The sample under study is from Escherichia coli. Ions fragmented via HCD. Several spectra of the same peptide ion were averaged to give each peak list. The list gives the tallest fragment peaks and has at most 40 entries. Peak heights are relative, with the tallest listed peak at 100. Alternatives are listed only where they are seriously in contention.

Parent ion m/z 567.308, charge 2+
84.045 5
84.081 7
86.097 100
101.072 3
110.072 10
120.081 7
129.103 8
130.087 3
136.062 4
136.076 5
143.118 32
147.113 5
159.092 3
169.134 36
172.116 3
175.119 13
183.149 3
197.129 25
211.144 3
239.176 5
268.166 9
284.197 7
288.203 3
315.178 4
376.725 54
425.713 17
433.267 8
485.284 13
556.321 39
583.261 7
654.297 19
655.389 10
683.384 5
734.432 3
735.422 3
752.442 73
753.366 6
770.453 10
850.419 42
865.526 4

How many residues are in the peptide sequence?
Residues: 11.

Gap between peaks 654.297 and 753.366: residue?
Peak-to-peak difference 99.069; matches valine (V), residue mass 99.068.

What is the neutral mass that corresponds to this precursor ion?
First m/z − 1.00728, then × 2: 1132.601 Da.

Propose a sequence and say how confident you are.
* AVIPVAGLGT(+79.97)R (firm)

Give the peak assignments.
86.097 -> immonium L/I | 143.118 -> a2 | 169.134 -> PV-CO internal | 175.119 -> y1 | 183.149 -> IP-CO internal | 197.129 -> PV internal | 211.144 -> IP internal | 268.166 -> PVA internal | 284.197 -> b3 | 315.178 -> y3-H3PO4 | 376.725 -> y8-H3PO4^2 | 425.713 -> y8^2 | 433.267 -> y9-H3PO4^2 | 485.284 -> y5-H3PO4 | 556.321 -> y6-H3PO4 | 583.261 -> y5 | 654.297 -> y6 | 655.389 -> y7-H3PO4 | 752.442 -> y8-H3PO4 | 753.366 -> y7 | 850.419 -> y8 | 865.526 -> y9-H3PO4